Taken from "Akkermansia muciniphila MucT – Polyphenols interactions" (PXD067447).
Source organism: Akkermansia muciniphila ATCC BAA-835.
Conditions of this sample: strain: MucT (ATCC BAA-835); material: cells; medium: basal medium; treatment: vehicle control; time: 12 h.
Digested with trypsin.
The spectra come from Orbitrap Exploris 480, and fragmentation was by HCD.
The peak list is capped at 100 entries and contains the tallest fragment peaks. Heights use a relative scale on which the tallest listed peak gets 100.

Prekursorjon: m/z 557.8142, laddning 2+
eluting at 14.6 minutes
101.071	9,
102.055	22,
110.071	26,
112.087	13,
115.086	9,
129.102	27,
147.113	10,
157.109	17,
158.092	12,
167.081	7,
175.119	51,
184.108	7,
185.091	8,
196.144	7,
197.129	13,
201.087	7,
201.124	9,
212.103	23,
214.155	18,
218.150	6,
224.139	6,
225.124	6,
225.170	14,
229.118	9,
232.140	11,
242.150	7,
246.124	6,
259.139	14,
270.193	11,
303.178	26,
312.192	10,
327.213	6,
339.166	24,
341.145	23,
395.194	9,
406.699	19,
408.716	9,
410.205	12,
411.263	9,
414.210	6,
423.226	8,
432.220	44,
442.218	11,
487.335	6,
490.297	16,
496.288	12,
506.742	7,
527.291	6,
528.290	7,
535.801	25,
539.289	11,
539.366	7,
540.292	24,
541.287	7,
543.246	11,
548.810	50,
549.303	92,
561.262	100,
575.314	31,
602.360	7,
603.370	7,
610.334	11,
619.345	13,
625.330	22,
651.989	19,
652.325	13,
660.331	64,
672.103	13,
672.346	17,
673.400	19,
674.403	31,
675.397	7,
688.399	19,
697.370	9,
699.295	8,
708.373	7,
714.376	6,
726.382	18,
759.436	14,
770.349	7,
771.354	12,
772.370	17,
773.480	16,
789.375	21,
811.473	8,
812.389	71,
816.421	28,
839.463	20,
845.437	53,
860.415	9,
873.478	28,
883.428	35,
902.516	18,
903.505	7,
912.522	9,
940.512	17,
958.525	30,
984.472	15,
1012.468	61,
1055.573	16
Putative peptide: RLPEETLTR
Conf.: near certain
Modified residues: none | Calculated mass: 1113.6142 Da | Error: -0.3 ppm | Share of listed intensity explained: 28% | Backbone bonds with an ion: 7 of 8 | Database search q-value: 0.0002 | Protein: Putative SAM-dependent methyltransferase (Amuc_1821, B2UN28) | Residues: 89-97 | Species: Akkermansia muciniphila | Measured neutral mass: 1113.614 Da | Residues the ladder does not order: P3-E4
Ions assigned: immonium E (102.055), immonium R-NH3 (112.087), y1-H2O (157.109), y1-NH3 (158.092), y1 (175.119), y2-NH3 (259.139), b2 (270.193), y7++ (423.226), y4 (490.297), b4 (496.288), p-H2O++ (548.810), p-NH3++ (549.303), y5 (619.345), b5 (625.330), b6-H2O (708.373), b6 (726.382), a7 (811.473), b7 (839.463), y7 (845.437), b8 (940.512), y8 (958.525)
Probable co-eluting peptide: IGRPDASDAEVEEAGR, charge 3, m/z 557.94; its peaks: y2 (232.140), y3 (303.178), b3 (327.213), y4 (432.220), y5 (561.262), b6 (610.334), y6 (660.331), y7 (789.375), b8 (812.389), y8 (860.415), b9 (883.428), b10 (1012.468)